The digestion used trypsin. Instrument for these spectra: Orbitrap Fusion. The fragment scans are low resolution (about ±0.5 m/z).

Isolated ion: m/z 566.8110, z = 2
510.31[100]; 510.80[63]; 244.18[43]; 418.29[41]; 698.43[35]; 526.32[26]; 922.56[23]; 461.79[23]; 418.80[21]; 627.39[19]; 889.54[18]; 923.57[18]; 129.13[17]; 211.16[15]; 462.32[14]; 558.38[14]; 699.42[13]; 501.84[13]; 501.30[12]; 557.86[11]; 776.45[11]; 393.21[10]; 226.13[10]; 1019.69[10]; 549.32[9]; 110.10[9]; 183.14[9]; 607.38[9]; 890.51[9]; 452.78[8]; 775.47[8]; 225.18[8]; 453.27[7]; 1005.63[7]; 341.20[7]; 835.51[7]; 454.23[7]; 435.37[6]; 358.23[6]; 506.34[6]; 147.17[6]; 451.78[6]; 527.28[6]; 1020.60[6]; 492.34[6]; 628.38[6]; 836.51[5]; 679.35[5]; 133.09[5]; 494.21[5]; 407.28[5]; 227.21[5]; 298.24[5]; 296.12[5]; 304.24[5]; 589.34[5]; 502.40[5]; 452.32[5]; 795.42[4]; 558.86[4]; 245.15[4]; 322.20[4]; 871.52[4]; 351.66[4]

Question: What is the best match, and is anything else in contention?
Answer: IPSHATPANPK [99%]

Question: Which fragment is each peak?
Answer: y1 (147.17) | y2 (244.18) | y3 (358.23) | y5 (526.32) | y6 (627.39) | y7 (698.43) | y8 (835.51) | y8^2 (418.29) | y9 (922.56) | y9^2 (461.79) | y10 (1019.69) | y10^2 (510.31) | b2 (211.16) | b3 (298.24) | b4 (435.37) | b5 (506.34) | b6 (607.38) | b8 (775.47) | b9 (889.54) | y1-H2O (129.13) | y2-H2O (226.13) | y3-NH3 (341.20) | y9-H2O^2 (452.78) | y10-H2O^2 (501.30) | b6-H2O (589.34) | b9-H2O (871.52) | a2 (183.14) | a4 (407.28) | p-H2O^2 (557.86) | immonium H (110.10) | y5 13C (527.28) | y6 13C (628.38) | y7 13C (699.42) | b9 13C (890.51) | y10 13C (1020.60)

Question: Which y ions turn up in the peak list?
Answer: y1, y2, y3, y5, y6, y7, y8, y9 and y10.

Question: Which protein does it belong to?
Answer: RNA methyltransferase protein (Nmar_0810, A9A5J5), residues 90 to 100.